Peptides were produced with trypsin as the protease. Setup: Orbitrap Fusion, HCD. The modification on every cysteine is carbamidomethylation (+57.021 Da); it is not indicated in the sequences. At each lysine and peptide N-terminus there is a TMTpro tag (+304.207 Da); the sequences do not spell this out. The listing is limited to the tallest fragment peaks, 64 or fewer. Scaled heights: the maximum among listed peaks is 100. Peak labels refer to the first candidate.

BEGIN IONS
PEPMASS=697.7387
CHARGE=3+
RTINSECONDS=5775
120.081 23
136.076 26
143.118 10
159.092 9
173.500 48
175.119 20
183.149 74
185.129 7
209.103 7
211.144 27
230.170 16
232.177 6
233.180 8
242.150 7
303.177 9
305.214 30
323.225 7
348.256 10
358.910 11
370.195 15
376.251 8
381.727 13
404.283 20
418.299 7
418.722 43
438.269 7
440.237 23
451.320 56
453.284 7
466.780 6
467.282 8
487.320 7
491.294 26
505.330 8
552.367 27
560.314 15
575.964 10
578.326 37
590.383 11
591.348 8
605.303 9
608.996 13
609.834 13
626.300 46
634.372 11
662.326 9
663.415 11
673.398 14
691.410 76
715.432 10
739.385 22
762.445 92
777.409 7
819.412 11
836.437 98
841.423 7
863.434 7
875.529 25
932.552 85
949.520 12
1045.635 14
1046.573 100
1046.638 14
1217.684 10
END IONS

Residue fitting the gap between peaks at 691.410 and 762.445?
The interval measures 71.035 and matches alanine (A), residue mass 71.037.

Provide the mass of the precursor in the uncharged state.
The m/z less the proton mass (1.00728), all multiplied by 3, is 2090.194 Da.

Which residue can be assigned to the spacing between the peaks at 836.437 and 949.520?
Gap of 113.083 observed, consistent with residue mass 113.084 for leucine or isoleucine (L/I).

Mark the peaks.
y1 = 175.119, y3 = 303.177, y4 = 440.237, y6 = 626.300, y7 = 739.385, y7^2 = 370.195, y8 = 836.437, y8^2 = 418.722, y9 = 949.520, y10 = 1046.573, b1 = 491.294, b2 = 578.326, b3 = 691.410, b4 = 762.445, b5 = 875.529, b6 = 932.552, b7 = 1045.635, y8-17 = 819.412, b2-18 = 560.314, b3-18 = 673.398, a3 = 663.415, LP-28 internal = 183.149, LA internal = 185.129, HA internal = 209.103, LP internal = 211.144, ALG internal = 242.150, PLGEHA internal = 605.303, immonium W = 159.092, whole tag = 305.214, b7 13C = 1046.638

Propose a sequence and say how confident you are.
WSLALGLPLPLGEHAGR, probability 99%

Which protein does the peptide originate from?
Enhancer of mRNA-decapping protein 3 (Edc3, F1M7Z1), residues 457 to 473 (not unique: other genes encoding it, 1).